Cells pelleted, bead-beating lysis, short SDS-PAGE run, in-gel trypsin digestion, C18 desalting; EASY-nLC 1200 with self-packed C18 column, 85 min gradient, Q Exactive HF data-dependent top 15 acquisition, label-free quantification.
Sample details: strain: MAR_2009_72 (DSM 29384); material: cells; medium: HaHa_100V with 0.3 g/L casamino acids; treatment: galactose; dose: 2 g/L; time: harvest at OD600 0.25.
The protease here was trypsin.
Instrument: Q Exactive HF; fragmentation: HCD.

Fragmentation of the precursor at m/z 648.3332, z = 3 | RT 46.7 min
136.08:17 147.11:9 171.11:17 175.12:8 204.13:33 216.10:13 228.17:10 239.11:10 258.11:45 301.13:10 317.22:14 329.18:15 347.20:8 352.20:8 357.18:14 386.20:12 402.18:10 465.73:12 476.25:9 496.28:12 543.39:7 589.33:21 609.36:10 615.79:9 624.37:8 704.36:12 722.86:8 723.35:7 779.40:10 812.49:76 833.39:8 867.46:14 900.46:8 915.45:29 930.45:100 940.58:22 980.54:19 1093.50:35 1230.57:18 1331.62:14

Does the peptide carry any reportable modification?
None to report.

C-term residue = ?
Arginine, R.

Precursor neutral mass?
In daltons, 1941.978, from (m/z − 1.00728) × 3.

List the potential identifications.
IGSQILTHYPEDIETAR
Probability: 99%

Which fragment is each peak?
136.08 -> imm. Y; 171.11 -> b2; 175.12 -> y1; 216.10 -> int(SQ); 239.11 -> int(TH); 301.13 -> int(HY); 329.18 -> int(SQI); 347.20 -> y3; 352.20 -> int(LTH); 386.20 -> b4; 402.18 -> int(THY); 465.73 -> y8++; 476.25 -> y4; 589.33 -> y5; 615.79 -> y10++; 704.36 -> y6; 722.86 -> y12++; 779.40 -> y13++; 833.39 -> y7; 915.45 -> y16++; 930.45 -> y8; 1230.57 -> y10; 1331.62 -> y11

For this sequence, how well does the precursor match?
The error is -0.9 ppm, given a calculated m/z of 648.3338.

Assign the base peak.
Ion: y8. m/z: 930.45. Corresponds to the last 8 residues (PEDIETAR), charge 1+.

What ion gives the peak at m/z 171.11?
The peak at m/z 171.11 is the ion b2, which here means the first 2 residues (IG), charge 1+.

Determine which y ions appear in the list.
y1, y3, y4, y5, y6, y7, y8, y10, y11, y12, y13 and y16.